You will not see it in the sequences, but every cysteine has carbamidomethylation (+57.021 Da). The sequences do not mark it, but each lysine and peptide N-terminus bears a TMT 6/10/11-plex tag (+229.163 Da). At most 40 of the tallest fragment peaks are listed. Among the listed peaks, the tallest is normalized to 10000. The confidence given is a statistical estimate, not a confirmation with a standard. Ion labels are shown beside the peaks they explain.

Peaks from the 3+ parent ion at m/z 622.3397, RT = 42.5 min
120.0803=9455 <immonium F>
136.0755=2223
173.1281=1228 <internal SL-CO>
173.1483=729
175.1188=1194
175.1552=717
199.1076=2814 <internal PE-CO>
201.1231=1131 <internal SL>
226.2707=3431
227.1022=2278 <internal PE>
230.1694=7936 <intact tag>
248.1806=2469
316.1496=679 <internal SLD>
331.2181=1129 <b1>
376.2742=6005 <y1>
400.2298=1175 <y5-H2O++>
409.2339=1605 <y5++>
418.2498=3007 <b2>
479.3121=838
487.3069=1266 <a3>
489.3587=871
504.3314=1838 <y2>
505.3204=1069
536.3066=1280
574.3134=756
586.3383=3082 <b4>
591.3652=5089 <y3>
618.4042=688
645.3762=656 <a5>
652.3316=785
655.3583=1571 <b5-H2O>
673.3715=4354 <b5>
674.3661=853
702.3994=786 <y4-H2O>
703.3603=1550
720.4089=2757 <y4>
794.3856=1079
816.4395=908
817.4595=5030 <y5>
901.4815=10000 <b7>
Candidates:
1) TSPASLDFPESQK | very high, 99%
Formula: C77[13C]8H135N17[15N]2O27
Precursor mass error: -0.6 ppm
Matched intensity: 78%
Bond coverage: 10 of 12
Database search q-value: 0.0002
Protein's organism: Homo sapiens

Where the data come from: The sample comes from Homo sapiens. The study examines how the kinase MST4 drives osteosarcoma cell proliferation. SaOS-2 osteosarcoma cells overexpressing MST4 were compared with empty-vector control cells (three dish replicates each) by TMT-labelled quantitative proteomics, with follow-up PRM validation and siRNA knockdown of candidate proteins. Conditions of this sample: strain: SaOS-2; material: osteosarcoma cells; tmt mix: MST4 overexpression and empty vector control, three replicates each. The enzyme used for digestion was trypsin. Instrument used: Orbitrap Fusion. Fragmentation used: HCD.